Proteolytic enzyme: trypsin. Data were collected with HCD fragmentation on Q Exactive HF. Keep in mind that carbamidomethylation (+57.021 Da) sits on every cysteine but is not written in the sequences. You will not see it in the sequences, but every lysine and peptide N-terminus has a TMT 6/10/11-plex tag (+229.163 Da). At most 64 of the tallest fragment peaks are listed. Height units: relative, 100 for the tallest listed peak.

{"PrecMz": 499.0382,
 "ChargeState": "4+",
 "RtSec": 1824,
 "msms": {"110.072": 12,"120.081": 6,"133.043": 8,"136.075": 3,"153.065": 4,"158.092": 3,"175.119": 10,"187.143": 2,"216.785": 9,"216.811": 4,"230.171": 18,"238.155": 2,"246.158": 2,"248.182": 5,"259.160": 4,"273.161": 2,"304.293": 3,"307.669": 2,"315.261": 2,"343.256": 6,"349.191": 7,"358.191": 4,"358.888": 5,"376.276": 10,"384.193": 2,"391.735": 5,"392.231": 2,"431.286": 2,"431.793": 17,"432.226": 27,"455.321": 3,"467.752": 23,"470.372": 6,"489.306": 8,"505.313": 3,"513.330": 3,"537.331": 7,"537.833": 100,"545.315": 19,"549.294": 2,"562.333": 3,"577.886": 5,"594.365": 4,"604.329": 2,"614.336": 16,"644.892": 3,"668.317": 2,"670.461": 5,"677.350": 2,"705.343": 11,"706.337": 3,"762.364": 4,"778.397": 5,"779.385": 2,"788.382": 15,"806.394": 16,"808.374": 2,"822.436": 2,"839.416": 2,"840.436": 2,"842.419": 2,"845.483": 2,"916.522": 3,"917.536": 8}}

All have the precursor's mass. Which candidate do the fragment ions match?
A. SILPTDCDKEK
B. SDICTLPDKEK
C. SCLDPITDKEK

B, namely SDICTLPDKEK. Ion types: b and y; matched: 5 for A, 12 for B and 6 for C.

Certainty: firm
Peaks accounted for:
| m/z | ion |
|---|---|
| 376.276 | y1 |
| 505.313 | y2 |
| 431.793 | y3++ |
| 489.306 | y4++ |
| 537.833 | y5++ |
| 358.888 | y5+++ |
| 594.365 | y6++ |
| 644.892 | y7++ |
| 432.226 | b2 |
| 545.315 | b3 |
| 705.343 | b4 |
| 806.394 | b5 |
| 788.382 | b5-H2O |
| 677.350 | a4 |
| 778.397 | a5 |
| 133.043 | Imm-C(cam) |
| 230.171 | whole tag |